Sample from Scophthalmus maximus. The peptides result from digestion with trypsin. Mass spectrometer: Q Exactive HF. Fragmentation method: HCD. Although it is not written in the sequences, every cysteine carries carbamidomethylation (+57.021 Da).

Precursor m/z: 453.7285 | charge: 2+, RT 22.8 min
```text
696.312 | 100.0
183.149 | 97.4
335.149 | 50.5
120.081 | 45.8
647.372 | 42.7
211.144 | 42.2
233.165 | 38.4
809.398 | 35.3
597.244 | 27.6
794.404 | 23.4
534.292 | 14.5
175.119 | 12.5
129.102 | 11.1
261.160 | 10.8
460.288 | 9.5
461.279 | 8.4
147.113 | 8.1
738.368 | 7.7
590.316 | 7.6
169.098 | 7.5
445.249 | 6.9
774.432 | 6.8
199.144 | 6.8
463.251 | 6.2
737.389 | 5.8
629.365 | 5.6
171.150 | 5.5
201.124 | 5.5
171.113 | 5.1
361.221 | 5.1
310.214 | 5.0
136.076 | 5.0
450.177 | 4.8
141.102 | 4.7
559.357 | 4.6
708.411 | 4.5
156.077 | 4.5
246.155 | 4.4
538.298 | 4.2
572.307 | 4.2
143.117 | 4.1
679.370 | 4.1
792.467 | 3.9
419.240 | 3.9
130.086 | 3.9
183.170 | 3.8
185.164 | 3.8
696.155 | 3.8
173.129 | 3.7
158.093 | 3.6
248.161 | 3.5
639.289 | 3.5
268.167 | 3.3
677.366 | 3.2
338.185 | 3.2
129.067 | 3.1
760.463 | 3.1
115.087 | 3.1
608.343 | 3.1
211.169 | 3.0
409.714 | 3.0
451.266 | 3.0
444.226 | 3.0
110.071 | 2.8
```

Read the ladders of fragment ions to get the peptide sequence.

The precursor m/z of 453.7285 at charge 2+ translates to a neutral mass of 905.442 Da.

y series (read from the C-terminus; start 19.018, water plus a proton):
y1 175.119: +156.101 = R
y2 335.149: +160.030 = C(+57.02)
y3 450.177: +115.028 = D
y4 597.244: +147.067 = F
y5 696.312: +99.068 = V
y6 809.398: +113.086 = L/I
From the final y ion to the whole peptide (MH+): 97.05 = P

b ions, from the N-terminus, starting at a proton (1.007):
b2 211.144: +210.137 = a gap that could be L/I + P
b3 310.214: +99.070 = V
b5 572.307: +262.093 = a gap that could be D + F, or M + M
Last b -> MH+ - H2O (whole peptide): 316.13 = a gap that could be C(+57.02) + R

The matching sequence is PIVFDCR, which has a calculated mass of 905.443 Da. Telling L from I takes more than these masses.

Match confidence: high, 99%
Marked peaks: 120.08 (Imm-F) | 158.09 (y1-NH3) | 175.12 (y1) | 183.15 (a2) | 211.14 (b2) | 310.21 (b3) | 335.15 (y2) | 450.18 (y3) | 572.31 (b5) | 597.24 (y4) | 696.31 (y5) | 809.40 (y6)